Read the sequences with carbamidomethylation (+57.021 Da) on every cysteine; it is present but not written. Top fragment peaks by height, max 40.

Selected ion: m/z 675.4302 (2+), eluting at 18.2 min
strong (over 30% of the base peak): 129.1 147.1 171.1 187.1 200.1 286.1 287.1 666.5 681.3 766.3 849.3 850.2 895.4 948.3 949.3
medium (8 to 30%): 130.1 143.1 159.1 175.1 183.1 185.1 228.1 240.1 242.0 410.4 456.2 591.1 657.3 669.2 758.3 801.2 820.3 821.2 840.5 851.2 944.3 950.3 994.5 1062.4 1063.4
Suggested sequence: QQVVTIPKPVIK [very strong]
Precursor mass error: +1.2 ppm
Share of listed intensity explained: 28%
Protein: Transcription initiation factor TFIID subunit 9 (Taf9, Q27272)
Residues: 177-188
Annotated peaks:
ion	m/z
y1	147.1
b2-NH3	240.1
y2-H2O	242.0
y4	456.2
prec-H2O^2+	666.5
b6	669.2
y6	681.3
b7	766.3
y8	895.4
y9	994.5

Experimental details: Species listed for the study: Drosophila melanogaster and Homo sapiens. Sample conditions: strain: S2. Enzyme used for proteolysis: trypsin. The experiment used Orbitrap Fusion as its mass spectrometer. Fragment tolerance: 0.5 m/z.